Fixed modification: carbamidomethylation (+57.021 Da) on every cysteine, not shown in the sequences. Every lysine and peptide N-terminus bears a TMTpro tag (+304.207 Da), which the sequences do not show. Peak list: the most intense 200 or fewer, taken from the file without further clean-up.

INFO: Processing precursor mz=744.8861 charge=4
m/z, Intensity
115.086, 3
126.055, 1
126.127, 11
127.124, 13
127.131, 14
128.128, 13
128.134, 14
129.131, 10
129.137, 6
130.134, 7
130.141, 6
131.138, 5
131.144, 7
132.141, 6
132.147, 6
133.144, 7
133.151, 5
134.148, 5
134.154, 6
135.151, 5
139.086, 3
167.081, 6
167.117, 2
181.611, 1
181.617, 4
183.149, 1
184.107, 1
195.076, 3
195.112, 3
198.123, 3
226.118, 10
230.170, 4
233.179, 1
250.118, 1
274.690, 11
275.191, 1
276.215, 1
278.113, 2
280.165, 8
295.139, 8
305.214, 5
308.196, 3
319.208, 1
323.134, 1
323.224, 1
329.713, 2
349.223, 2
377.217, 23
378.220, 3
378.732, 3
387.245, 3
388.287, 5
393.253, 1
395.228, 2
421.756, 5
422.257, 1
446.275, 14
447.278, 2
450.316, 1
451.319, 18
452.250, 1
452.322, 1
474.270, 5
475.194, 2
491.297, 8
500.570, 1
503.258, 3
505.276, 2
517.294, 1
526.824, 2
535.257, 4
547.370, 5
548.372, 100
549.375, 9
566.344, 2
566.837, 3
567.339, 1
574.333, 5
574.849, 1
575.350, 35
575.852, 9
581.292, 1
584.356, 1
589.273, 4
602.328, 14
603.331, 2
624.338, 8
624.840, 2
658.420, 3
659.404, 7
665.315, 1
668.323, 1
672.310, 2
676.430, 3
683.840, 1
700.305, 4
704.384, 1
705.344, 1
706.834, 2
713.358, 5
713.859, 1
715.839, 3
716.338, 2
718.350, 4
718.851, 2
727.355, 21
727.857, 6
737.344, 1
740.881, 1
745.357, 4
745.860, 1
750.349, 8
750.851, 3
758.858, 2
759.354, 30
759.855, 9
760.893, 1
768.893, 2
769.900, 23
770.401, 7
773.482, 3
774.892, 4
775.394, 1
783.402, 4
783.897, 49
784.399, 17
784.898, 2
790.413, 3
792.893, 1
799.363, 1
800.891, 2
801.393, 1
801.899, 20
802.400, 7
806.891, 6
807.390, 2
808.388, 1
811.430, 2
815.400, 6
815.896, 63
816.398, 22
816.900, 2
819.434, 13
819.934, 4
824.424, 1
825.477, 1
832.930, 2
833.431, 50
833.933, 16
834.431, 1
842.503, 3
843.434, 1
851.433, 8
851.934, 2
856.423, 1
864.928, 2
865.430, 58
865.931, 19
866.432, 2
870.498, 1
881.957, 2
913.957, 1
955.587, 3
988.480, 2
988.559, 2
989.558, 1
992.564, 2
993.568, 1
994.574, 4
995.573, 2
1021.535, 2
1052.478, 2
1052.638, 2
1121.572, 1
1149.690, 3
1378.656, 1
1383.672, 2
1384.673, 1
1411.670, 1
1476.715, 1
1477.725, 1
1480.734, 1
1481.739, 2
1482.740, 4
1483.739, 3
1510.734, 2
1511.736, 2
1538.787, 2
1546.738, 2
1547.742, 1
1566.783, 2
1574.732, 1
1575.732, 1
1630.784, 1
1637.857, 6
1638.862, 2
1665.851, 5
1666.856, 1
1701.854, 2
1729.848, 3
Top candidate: M(ox)ESMNRPYTSLVPPLS(ph)PQPK, 75%; else MESM(ox)NRPYTSLVPPLS(ph)PQPK, 20%
Too few site-determining ions to place the modification firmly.
From protein: Ras-associated and pleckstrin homology domains-containing protein 1 (RAPH1, Q70E73)
Organism: Homo sapiens
Neutral mass: 2975.515 Da
Peak labels under the best match:
126.127,tag reporter
127.124,tag reporter
127.131,tag reporter
128.128,tag reporter
128.134,tag reporter
129.131,tag reporter
129.137,tag reporter
130.134,tag reporter
130.141,tag reporter
131.138,tag reporter
131.144,tag reporter
132.141,tag reporter
132.147,tag reporter
133.144,tag reporter
133.151,tag reporter
134.148,tag reporter
134.154,tag reporter
135.151,tag reporter
167.117,PP-CO internal
195.112,PP internal
198.123,PQ-CO internal
226.118,PQ internal
274.690,y2²⁺
275.191,y2²⁺ iso1
305.214,intact tag
308.196,PPL internal
378.732,y4-NH3²⁺
387.245,y4²⁺
421.756,y5-H3PO4²⁺
422.257,y5-H3PO4²⁺ iso1
451.319,y1
452.250,b1
452.322,y1 iso1
475.194,PPLS(ph) internal
517.294,b2-CH4SO
526.824,y7-H3PO4²⁺
535.257,b6²⁺
548.372,y2
549.375,y2 iso1
575.350,y8-H3PO4²⁺
575.852,y8-H3PO4²⁺ iso1
581.292,b2
624.338,y8²⁺
624.840,y8²⁺ iso1
658.420,y3-H2O
659.404,y3-NH3
665.315,b8²⁺
668.323,b3
676.430,y3
700.305,PPLS(ph)PQ internal
706.834,b9-H2O²⁺
715.839,b9²⁺
716.338,b9²⁺ iso1
750.349,b10-H2O²⁺
750.851,b10-H2O²⁺ iso1
759.354,b10²⁺
759.855,b10²⁺ iso1
773.482,y4
799.363,b4
806.891,b11-H2O²⁺
807.390,b11-H2O²⁺ iso1
815.896,b11²⁺
816.398,b11²⁺ iso1
816.900,b11²⁺ iso2
842.503,y5-H3PO4
856.423,b12-H2O²⁺
865.430,b12²⁺
865.931,b12²⁺ iso1
866.432,b12²⁺ iso2
913.957,b13²⁺
955.587,y6-H3PO4
1052.478,b6-NH3
1052.638,y7-H3PO4
1149.690,y8-H3PO4
1566.783,b11-CH4SO
1630.784,b11
1665.851,b12-CH4SO
1666.856,b12-CH4SO iso1
1701.854,a12
1729.848,b12

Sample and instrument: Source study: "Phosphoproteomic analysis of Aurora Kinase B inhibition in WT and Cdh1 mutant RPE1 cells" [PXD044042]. The biological material was derived from Homo sapiens. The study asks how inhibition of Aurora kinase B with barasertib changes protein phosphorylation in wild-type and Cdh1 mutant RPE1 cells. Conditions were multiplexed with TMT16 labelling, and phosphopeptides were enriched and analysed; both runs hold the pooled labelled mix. The sample: strain: RPE1; material: cells; tmt mix: wild type and Cdh1 mutant, barasertib and untreated. Digestion of the proteins employed trypsin. Spectra were acquired by HCD fragmentation; the instrument was Orbitrap Eclipse.